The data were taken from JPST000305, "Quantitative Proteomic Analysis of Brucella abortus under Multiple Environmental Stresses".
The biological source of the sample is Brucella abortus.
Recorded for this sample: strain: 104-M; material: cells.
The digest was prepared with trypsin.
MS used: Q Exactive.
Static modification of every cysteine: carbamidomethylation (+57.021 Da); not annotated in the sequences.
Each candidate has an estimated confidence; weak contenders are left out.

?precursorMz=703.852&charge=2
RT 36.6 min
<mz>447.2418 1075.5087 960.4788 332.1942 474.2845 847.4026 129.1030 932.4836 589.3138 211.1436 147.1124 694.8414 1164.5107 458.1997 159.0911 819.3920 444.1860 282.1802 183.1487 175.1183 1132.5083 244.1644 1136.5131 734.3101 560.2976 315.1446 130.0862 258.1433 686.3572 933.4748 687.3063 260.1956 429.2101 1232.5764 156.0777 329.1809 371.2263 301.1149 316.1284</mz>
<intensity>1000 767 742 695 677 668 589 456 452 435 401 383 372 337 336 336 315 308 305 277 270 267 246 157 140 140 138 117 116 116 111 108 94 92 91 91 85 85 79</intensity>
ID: REGDEFIIN[+0.9840]GQK
Confidence in the match: very high
Monoisotopic mass: 1405.6838 Da | Bond coverage: 7 of 11 | Source protein: Acyl-CoA dehydrogenase family protein (BruAb2_0433, Q578S6) | Precursor neutral mass: 1405.689 Da
Peak identities: 147.1124 = y1, 332.1942 = y3, 560.2976 = y5, 458.1997 = b4, 734.3101 = b6, 847.4026 = b7, 960.4788 = b8, 1075.5087 = b9, 1132.5083 = b10, 129.1030 = y1-18, 130.0862 = y1-17, 258.1433 = y2-17, 429.2101 = y4-18, 932.4836 = y8-17, 1232.5764 = y11-18, 694.8414 = precursor-18^2+, 301.1149 = N[+0.9840]GQ internal